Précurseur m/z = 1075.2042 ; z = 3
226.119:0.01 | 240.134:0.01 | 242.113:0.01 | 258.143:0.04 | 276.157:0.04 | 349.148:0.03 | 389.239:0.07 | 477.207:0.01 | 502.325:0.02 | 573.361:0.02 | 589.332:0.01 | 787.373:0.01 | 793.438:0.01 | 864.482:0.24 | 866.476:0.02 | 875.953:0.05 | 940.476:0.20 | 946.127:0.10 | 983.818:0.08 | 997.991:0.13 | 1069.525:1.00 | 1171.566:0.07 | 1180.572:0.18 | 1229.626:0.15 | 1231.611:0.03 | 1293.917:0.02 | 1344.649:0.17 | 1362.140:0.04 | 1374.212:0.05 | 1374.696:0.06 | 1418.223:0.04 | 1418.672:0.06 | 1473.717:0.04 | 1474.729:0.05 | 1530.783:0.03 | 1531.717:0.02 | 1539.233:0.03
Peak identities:
276.16: y2 +EK
389.24: y3 +L
502.33: y4 +I
573.36: y5 +A
793.44: y7 +GY
864.48: y8 +A
875.95: y16^2
940.48: y17^2 +E
997.99: y18^2 +D
1374.21: y25^2
349.15: b3 +NSF
477.21: b4 +Q
1229.63: b11
1344.65: b12 +D
1473.72: b13 +E
1180.57: b21^2
1474.73: b27^2
1539.23: b28^2 +E
258.14: y2-H2O
1171.57: b21-H2O^2
1069.53: precursor-NH3^3
226.12: internal-QP
Shortlist:
  NSFQPISALRDDERRESATADAGYAILEK (90%)
Mods: none | Chemical formula: C137H219N41O49 | Share of listed intensity explained: 83% | Bonds covered: 12 of 28 | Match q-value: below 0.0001 | From protein: RNA-binding protein 10 (Rbm10, Q99KG3) | Protein positions: 671-699 | Species: Mus musculus | Precursor neutral mass: 3222.591 Da

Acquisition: Sample source (organism): Mus musculus. Conditions of this sample: material: nuclear extract; extract: GFP-trap immunoprecipitate. Cleaved with trypsin. Instrument: Q Exactive HF-X; fragmentation: HCD.